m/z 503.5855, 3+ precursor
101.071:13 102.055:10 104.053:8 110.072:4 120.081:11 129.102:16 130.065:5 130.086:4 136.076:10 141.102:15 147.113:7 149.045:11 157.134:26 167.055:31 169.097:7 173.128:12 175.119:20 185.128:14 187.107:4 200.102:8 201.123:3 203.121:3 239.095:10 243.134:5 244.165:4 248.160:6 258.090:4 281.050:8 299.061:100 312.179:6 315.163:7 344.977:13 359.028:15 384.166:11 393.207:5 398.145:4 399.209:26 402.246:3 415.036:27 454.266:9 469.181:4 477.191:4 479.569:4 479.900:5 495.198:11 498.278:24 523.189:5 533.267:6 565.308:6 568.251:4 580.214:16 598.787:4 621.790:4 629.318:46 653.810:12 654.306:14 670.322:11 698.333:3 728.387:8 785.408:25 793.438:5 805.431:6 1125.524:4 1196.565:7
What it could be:
  LAQAN[Ammonia-loss]GWGVMVSHR - 70%
Measured neutral mass: 1507.735 Da
Assigned peaks:
175.119,y1 +R
312.179,y2 +H
399.209,y3 +S
498.278,y4 +V
629.318,y5 +M
315.163,y5²⁺
728.387,y6 +V
785.408,y7 +G
393.207,y7²⁺
1125.524,y10 +N[Ammonia-loss]GW
1196.565,y11 +A
598.787,y11²⁺
698.333,y13²⁺ +AQ
185.128,b2 +LA
653.810,y12-H2O²⁺
654.306,y12-NH3²⁺
157.134,a2
398.145,int. N[Ammonia-loss]GWG
101.071,imm(Q)
104.053,imm(M)
110.072,imm(H)

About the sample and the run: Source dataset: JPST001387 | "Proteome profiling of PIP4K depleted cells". The sample analysed here came from Homo sapiens. Recorded for this sample: strain: U2OS; material: cells. Protease used: trypsin. Spectrometer: Q Exactive.